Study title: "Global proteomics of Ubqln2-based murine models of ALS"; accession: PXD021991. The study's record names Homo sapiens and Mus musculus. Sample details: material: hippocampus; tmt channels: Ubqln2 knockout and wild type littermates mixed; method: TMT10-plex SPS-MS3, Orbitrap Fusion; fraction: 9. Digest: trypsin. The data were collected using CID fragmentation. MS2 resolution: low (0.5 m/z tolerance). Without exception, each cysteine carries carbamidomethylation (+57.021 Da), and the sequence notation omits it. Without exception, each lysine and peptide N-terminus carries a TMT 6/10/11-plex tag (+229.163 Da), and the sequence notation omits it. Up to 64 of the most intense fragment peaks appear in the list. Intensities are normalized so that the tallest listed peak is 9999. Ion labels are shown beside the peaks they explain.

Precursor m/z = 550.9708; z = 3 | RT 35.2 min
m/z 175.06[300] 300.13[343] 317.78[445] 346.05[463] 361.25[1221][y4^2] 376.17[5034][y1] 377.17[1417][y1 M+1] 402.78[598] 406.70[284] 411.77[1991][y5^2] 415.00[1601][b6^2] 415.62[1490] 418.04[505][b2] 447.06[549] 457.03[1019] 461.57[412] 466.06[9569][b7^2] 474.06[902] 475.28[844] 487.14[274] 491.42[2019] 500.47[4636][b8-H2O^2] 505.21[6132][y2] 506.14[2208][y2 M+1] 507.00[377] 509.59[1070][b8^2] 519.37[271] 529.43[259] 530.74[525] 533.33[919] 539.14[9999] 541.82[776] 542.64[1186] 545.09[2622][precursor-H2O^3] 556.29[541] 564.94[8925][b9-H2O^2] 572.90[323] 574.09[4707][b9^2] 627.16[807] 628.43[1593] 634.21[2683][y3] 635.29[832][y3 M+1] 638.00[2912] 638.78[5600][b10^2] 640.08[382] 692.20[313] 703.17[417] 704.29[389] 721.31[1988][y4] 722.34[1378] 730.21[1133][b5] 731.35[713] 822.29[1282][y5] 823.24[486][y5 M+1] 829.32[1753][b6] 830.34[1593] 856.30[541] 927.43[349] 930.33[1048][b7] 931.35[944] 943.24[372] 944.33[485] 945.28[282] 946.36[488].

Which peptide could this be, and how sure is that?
{"STPSQVTSEEK": "high"}

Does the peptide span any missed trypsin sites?
The peptide contains none.